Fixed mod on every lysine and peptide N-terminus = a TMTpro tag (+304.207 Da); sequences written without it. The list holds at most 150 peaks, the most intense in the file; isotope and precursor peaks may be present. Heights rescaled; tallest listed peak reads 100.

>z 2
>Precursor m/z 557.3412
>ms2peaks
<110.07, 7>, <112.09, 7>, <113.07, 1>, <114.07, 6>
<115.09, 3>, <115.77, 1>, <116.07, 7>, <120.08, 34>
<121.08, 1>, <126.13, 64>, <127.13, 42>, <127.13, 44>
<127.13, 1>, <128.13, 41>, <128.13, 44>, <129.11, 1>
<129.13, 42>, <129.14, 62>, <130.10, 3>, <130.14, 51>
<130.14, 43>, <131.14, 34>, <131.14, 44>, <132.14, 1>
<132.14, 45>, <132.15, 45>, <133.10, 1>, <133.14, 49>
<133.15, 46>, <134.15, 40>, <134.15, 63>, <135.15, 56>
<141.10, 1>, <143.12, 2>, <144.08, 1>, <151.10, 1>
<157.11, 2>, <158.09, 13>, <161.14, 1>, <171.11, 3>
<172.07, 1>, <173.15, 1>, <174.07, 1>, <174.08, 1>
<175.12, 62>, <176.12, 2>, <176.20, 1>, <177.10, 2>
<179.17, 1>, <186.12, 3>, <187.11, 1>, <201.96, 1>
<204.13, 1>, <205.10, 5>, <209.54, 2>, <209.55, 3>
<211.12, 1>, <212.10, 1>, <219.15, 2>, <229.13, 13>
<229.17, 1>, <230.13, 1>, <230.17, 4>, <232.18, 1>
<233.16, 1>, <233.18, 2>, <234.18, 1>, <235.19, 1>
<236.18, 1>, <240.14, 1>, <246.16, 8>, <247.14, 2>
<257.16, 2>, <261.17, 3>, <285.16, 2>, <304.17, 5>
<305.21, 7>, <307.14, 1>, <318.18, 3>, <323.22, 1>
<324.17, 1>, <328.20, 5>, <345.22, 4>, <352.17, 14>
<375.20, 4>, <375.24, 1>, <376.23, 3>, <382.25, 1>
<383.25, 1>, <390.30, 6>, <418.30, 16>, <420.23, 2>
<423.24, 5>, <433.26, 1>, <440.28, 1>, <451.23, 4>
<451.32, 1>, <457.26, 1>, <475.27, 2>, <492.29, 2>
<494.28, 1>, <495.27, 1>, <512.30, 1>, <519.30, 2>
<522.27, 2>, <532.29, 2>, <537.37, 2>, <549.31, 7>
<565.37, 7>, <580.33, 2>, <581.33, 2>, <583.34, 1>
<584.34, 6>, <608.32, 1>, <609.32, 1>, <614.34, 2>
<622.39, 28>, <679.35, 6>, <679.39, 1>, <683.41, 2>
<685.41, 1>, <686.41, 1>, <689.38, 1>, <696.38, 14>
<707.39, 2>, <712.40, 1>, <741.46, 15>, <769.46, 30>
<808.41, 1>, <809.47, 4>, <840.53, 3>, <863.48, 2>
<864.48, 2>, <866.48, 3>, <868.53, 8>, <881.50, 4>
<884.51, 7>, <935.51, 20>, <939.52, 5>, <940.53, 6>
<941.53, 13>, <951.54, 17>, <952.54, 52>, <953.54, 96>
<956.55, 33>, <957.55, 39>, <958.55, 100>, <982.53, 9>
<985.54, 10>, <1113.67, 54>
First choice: LFGFVAR
How sure: 98%
Molecular formula: C48[13C]7H85N11[15N]2O11 | Calculated monoisotopic mass: 1112.6667 Da | Explained intensity: 69% | Bond coverage: 6 of 6 | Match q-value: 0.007 | Measured neutral mass: 1112.668 Da | Residues the ladder does not order: none
Interpreted peaks:
175.12: y(1)
246.16: y(2)
345.22: y(3)
492.29: y(4)
549.31: y(5)
696.38: y(6)
418.30: b(1)
565.37: b(2)
622.39: b(3)
769.46: b(4)
868.53: b(5)
157.11: y(1)-H2O
158.09: y(1)-NH3
229.13: y(2)-NH3
328.20: y(3)-NH3
475.27: y(4)-NH3
532.29: y(5)-NH3
679.35: y(6)-NH3
390.30: a(1)
537.37: a(2)
741.46: a(4)
840.53: a(5)
1113.67: p
304.17: internal GFV
318.18: internal FVA
352.17: internal FGF
375.20: internal GFVA
451.23: internal FGFV
112.09: imm R-NH3
120.08: imm F
129.11: imm R
305.21: tag ion
126.13: tag reporter
127.13: tag reporter
127.13: tag reporter
127.13: tag reporter
128.13: tag reporter
128.13: tag reporter
129.13: tag reporter
129.14: tag reporter
130.14: tag reporter
130.14: tag reporter
131.14: tag reporter
131.14: tag reporter
132.14: tag reporter
132.14: tag reporter
132.15: tag reporter
133.14: tag reporter
133.15: tag reporter
134.15: tag reporter
134.15: tag reporter
135.15: tag reporter
121.08: imm F isotope
176.12: y(1) isotope
230.13: y(2)-NH3 isotope

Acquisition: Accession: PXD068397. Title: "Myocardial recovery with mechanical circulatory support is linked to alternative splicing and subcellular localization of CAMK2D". Derived from Homo sapiens. Enzyme used for proteolysis: trypsin. MS instrument: Q Exactive HF-X. These are deconvoluted peaks, so an ion of higher charge, the precursor included, can appear at its 1+ m/z.